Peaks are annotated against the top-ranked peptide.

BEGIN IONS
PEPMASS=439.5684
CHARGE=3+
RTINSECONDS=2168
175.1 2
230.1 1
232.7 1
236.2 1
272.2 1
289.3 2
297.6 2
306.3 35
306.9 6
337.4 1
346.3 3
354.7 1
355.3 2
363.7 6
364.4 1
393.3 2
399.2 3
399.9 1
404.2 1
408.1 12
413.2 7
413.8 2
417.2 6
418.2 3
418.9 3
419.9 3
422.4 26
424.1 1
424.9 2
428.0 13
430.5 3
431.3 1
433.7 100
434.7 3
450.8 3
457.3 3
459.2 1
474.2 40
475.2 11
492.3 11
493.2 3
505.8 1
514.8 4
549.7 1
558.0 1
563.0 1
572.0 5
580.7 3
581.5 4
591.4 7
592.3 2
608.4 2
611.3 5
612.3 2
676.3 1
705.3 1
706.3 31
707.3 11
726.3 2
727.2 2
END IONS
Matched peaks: y1 (175.1) | y3 (417.2) | y4 (474.2) | y5 (611.3) | y5^2 (306.3) | y6 (726.3) | y6^2 (363.7) | b1 (393.3) | b2 (492.3) | b3 (591.4) | b4 (706.3) | b5^2 (422.4) | b6^2 (450.8) | b7^2 (514.8) | b8^2 (572.0) | y3-H2O (399.2) | prec-H2O^3 (433.7) | y4 isotope (475.2) | b2 isotope (493.2) | b3 isotope (592.3) | y5 isotope (612.3) | b4 isotope (707.3)
Putative IDs:
  [+229.1629]-YVVDHGQNR	99%
Molecular formula: C54[13C]4H90N17[15N]O17 | Error: -0.2 ppm | Matched intensity: 76% | Taxon: Paratrimastix pyriformis

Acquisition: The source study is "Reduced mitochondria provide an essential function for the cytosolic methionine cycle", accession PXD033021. Material from Paratrimastix pyriformis was analysed. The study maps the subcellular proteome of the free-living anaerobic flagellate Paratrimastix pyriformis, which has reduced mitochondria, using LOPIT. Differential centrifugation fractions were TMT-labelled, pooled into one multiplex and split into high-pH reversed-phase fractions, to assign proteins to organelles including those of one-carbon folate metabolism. Conditions of this sample: material: cells; tmt channels: differential centrifugation subcellular fractions (LOPIT). The proteins were cleaved with trypsin. Fragmentation was carried out by CID, with Orbitrap Fusion as the instrument. Fragment tolerance: 0.5 m/z.